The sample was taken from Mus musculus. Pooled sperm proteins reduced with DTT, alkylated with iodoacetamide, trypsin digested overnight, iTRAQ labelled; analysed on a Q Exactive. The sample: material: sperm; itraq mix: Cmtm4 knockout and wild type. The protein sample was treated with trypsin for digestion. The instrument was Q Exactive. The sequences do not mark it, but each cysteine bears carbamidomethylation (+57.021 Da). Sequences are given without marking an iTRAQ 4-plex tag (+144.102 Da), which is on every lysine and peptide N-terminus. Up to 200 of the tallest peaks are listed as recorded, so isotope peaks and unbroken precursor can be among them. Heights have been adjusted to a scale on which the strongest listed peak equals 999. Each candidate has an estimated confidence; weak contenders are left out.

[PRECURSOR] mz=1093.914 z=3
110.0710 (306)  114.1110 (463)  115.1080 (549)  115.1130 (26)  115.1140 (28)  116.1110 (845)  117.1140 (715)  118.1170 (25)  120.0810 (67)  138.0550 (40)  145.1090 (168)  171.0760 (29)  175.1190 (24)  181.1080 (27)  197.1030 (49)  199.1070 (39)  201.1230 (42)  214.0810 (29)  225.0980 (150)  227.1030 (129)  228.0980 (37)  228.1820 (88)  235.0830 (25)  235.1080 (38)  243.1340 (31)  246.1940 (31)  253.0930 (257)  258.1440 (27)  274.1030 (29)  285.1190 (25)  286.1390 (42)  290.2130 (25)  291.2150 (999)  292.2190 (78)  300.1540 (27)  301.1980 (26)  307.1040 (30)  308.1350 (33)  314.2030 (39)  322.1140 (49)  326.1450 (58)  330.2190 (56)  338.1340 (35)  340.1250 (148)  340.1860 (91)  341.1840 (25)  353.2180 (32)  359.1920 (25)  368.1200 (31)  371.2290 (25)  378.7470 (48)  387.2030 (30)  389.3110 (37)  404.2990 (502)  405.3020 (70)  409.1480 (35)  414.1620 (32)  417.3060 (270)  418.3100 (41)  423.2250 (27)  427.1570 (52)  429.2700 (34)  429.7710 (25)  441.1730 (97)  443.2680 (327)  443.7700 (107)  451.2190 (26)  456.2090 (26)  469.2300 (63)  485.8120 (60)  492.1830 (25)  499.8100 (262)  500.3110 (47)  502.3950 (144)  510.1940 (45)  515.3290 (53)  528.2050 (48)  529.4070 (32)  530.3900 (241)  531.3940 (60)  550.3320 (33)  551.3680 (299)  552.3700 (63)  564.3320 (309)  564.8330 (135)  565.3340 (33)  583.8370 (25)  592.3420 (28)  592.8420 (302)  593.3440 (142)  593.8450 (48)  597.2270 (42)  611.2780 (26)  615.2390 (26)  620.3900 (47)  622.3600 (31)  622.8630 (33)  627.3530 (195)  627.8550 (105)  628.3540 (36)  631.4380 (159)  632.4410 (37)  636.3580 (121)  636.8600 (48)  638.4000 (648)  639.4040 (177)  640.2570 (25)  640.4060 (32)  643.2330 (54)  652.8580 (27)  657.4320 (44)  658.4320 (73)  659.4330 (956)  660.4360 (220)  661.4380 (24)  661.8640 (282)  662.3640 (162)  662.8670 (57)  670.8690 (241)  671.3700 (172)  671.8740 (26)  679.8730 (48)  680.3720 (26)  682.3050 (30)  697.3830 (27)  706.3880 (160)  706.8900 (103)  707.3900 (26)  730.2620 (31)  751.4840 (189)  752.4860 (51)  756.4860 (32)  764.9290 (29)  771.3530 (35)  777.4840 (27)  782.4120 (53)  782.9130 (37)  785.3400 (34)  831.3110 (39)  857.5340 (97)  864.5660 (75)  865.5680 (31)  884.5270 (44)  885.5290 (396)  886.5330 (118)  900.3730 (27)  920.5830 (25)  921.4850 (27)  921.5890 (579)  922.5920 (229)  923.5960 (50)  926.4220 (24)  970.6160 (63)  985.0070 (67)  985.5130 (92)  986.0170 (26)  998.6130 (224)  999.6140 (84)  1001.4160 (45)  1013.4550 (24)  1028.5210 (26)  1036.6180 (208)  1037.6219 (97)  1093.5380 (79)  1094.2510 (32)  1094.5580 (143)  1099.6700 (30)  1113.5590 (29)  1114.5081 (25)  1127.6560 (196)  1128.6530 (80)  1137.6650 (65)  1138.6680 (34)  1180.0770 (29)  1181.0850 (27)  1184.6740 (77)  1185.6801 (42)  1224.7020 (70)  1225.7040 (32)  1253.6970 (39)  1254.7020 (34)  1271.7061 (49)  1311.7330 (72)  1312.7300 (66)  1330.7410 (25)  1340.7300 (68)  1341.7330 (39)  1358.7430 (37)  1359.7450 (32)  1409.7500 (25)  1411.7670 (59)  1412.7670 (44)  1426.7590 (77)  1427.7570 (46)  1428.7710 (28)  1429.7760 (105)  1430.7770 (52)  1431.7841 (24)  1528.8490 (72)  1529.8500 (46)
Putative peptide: KIEPELEGSSAVTSHDSSTN(+0.98)GLISFIK (99%)
Mods: deamidation on N20
Explained intensity: 86%
Cleavages seen: 25 of 26
Organism: Mus musculus
Observed mass: 3278.720 Da
Stretches of unproven order: T13-S14
Annotation:
110.0710: Imm-H
114.1110: tag reporter
115.1080: tag reporter
115.1130: tag reporter
115.1140: tag reporter
116.1110: tag reporter
117.1140: tag reporter
118.1170: tag reporter M+1
120.0810: Imm-F
145.1090: whole tag
197.1030: int SH-CO
199.1070: int EP-CO
201.1230: int VT
225.0980: int SH
227.1030: int EP
235.1080: int SF
243.1340: int IE
253.0930: int HD
258.1440: int SAV
274.1030: int EGS
286.1390: int N(+0.98)GL
291.2150: y1
292.2190: y1 M+1
300.1540: int LEG
308.1350: int TSH-H2O
322.1140: int SHD-H2O
326.1450: int TSH
330.2190: b3^2+
340.1250: int SHD
340.1860: int IEP
359.1920: int SAVT
371.2290: int GLIS
378.7470: b4^2+
389.3110: a1
404.2990: y2
405.3020: y2 M+1
417.3060: b1
418.3100: b1 M+1
427.1570: int SHDS
441.1730: int TSHD
443.2680: b5^2+
443.7700: b5^2+ M+1
469.2300: int IEPE
499.8100: b6^2+
500.3110: b6^2+ M+1
502.3950: a2
530.3900: b2
531.3940: b2 M+1
551.3680: y3
552.3700: y3 M+1
564.3320: b7^2+
564.8330: b7^2+ M+1
565.3340: b7^2+ M+2
583.8370: b8-H2O^2+
592.8420: b8^2+
593.3440: b8^2+ M+1
593.8450: b8^2+ M+2
620.3900: y4-H2O
627.3530: b9-H2O^2+
627.8550: b9-H2O^2+ M+1
628.3540: b9-H2O^2+ M+2
631.4380: a3
632.4410: a3 M+1
636.3580: b9^2+
636.8600: b9^2+ M+1
638.4000: y4
639.4040: y4 M+1
640.4060: y4 M+2
659.4330: b3
660.4360: b3 M+1
661.4380: b3 M+2
670.8690: b10-H2O^2+
671.3700: b10-H2O^2+ M+1
671.8740: b10-H2O^2+ M+2
679.8730: b10^2+
680.3720: b10^2+ M+1
706.3880: b11-H2O^2+
706.8900: b11-H2O^2+ M+1
707.3900: b11-H2O^2+ M+2
751.4840: y5
752.4860: y5 M+1
756.4860: b4
764.9290: b12^2+
782.4120: y13^2+
782.9130: y13^2+ M+1
857.5340: a5
864.5660: y6
865.5680: y6 M+1
885.5290: b5
886.5330: b5 M+1
921.5890: y7
922.5920: y7 M+1
923.5960: y7 M+2
970.6160: a6
985.0070: b16^2+
985.5130: b16^2+ M+1
986.0170: b16^2+ M+2
998.6130: b6
999.6140: b6 M+1
1028.5210: b17^2+
1036.6180: y8
1037.6219: y8 M+1
1113.5590: b19-H2O^2+
1127.6560: b7
1128.6530: b7 M+1
1137.6650: y9
1138.6680: y9 M+1
1180.0770: b20^2+
1184.6740: b8
1185.6801: b8 M+1
1224.7020: y10
1225.7040: y10 M+1
1253.6970: b9-H2O
1254.7020: b9-H2O M+1
1271.7061: b9
1311.7330: y11
1312.7300: y11 M+1
1330.7410: a10
1340.7300: b10-H2O
1341.7330: b10-H2O M+1
1358.7430: b10
1359.7450: b10 M+1
1411.7670: b11-H2O
1412.7670: b11-H2O M+1
1426.7590: y12
1427.7570: y12 M+1
1428.7710: y12 M+2
1429.7760: b11
1430.7770: b11 M+1
1431.7841: b11 M+2
1528.8490: b12
1529.8500: b12 M+1